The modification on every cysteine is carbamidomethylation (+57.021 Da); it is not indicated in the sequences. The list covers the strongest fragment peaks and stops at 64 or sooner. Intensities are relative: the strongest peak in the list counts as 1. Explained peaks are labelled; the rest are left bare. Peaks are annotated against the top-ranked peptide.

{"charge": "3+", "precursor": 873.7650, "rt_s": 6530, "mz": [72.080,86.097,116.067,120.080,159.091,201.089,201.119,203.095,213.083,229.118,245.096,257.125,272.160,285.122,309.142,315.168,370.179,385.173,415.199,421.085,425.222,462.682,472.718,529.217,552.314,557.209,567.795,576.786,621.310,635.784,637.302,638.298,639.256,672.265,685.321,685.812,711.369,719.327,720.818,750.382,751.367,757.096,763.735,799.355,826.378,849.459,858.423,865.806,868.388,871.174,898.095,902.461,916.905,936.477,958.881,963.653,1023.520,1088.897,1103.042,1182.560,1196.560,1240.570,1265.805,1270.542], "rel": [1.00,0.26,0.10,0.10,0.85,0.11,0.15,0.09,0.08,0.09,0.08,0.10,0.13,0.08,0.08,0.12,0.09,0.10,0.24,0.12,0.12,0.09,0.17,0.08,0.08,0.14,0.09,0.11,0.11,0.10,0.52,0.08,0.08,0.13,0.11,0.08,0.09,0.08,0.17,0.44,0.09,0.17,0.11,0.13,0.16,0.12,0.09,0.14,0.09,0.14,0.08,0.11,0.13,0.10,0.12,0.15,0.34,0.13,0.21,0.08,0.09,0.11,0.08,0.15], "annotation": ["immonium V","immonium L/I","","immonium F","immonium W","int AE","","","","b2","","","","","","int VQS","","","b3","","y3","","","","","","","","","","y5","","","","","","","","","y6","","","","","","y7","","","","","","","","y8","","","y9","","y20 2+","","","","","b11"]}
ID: DIWPSNEEVAEVVQSSVLPDMFK [probable, 90%]
PTMs: none | Calculated mass: 2618.2574 Da | Error: +6.0 ppm | Bond coverage: 9 of 22 | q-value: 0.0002 | Protein: Aconitate hydratase (L484_026617, W9T0N0) | Residues: 652-674

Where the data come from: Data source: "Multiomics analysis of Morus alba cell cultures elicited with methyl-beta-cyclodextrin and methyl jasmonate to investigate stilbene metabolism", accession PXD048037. Species: Morus alba. Conditions of this sample: material: suspension culture cells; extract: total protein, phenol extraction, tryptic digest; treatment: control (unelicited); time: 24 h. The proteins underwent trypsin digestion. Instrument: 6550 iFunnel Q-TOF LC/MS, CID.